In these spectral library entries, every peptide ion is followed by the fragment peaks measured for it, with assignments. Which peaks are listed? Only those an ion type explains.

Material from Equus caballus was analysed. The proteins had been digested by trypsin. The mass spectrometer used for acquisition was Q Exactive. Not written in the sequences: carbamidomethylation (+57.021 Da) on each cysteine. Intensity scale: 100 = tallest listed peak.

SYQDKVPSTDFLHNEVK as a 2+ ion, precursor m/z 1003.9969
136.076 26 Y immonium
147.113 13 y1
223.108 89 a2
244.093 55 internal-QD
244.130 17 internal-DK
251.103 35 b2
252.109 17 internal-HN
292.130 16 internal-YQ
372.188 23 internal-QDK
379.162 18 b3
381.152 8 internal-HNE
489.270 15 y4
494.190 25 b4
622.286 14 b5
626.326 34 y5
703.342 29 b6-H2O
721.353 64 b6
886.481 13 y7
1269.622 14 y11-NH3
1286.637 100 y11
Conf.: 99%